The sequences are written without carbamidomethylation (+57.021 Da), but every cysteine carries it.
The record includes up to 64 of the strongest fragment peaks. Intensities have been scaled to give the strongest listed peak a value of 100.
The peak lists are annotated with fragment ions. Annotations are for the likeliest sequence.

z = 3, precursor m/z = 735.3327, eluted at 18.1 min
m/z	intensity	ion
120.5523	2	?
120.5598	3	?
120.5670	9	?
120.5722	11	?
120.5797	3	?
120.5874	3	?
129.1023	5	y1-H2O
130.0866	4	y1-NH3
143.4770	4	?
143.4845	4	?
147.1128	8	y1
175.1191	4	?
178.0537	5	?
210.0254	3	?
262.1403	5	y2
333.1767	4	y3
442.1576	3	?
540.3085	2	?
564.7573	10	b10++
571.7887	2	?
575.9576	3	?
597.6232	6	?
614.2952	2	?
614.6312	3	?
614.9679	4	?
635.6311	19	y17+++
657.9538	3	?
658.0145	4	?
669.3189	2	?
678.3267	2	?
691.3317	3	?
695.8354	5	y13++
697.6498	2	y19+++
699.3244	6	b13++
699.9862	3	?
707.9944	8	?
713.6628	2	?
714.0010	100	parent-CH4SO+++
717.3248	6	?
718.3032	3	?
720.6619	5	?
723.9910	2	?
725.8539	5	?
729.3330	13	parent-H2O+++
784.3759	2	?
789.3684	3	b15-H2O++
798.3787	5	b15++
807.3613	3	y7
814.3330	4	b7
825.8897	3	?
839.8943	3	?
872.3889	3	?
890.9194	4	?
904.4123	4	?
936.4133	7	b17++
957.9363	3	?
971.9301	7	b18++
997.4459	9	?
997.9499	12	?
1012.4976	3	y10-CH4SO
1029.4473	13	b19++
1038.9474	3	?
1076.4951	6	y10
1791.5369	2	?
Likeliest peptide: (+42.01)-AADDRNETGRPATPTM(+15.99)EADK
Reliability: speculative
Neutral mass: 2202.976 Da

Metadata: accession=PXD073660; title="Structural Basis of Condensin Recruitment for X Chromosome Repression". The sample comes from Caenorhabditis elegans. The sample was digested using trypsin. Source instrument: Orbitrap Ascend.